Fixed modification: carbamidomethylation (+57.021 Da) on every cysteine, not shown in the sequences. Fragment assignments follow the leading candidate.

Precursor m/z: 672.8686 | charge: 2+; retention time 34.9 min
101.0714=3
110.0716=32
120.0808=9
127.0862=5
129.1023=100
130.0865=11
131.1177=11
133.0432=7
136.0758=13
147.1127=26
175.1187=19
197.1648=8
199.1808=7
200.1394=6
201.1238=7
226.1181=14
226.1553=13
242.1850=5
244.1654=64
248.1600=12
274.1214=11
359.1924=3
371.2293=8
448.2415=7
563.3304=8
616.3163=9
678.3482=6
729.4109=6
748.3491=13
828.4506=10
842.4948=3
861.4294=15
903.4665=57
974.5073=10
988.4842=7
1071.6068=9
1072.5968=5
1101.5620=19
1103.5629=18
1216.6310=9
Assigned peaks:
- y1 +K, 147.1127
- y2 +P, 244.1654
- y3 +D, 359.1924
- y7, 842.4948
- y9 +TQ, 1071.6068
- b2 +IC, 274.1214
- b5 +TQL, 616.3163
- b9, 1101.5620
- y1-H2O, 129.1023
- y1-NH3, 130.0865
- y2-H2O, 226.1553
- int LEK, 371.2293
- imm. Q, 101.0714
- imm. C(cam), 133.0432
Top candidate: ICTQLLEKDPK (0.90)
Formula: C58H101N15O19S | Calculated monoisotopic mass: 1343.7119 Da | Precursor mass error: +8.0 ppm | Intensity explained: 47% | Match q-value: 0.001 | Protein match: G protein-coupled receptor kinase (DPMN_067418, A0A9D3YZM2) | Location: 420-430

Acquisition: The analysed material came from Dreissena polymorpha. Protease: trypsin. Data acquired on Q Exactive.